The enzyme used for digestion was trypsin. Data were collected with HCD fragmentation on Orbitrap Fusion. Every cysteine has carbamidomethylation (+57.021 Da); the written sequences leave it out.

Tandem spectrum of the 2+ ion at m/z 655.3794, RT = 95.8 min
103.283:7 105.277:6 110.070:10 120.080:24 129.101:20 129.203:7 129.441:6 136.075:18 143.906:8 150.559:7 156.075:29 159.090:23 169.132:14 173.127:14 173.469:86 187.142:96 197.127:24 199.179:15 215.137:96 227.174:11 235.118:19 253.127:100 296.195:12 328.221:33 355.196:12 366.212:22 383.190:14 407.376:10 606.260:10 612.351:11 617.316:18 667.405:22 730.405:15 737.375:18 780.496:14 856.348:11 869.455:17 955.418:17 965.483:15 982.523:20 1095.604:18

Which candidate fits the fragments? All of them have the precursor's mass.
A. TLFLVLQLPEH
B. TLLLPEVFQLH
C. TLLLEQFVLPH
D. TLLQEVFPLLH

Which one? C, TLLLEQFVLPH. b and y ion matches: 3 for A, 7 for B, 9 for C and 5 for D.

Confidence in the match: 99%
Matched peaks: 110.07 (imm(H)), 120.08 (imm(F)), 156.08 (y1), 187.14 (a2), 197.13 (b2-H2O), 199.18 (internal LL-CO), 215.14 (b2), 227.17 (internal LL), 235.12 (y2-H2O), 253.13 (y2), 328.22 (b3), 366.21 (y3), 612.35 (y5), 869.46 (y7), 965.48 (y8-NH3), 982.52 (y8), 1095.60 (y9)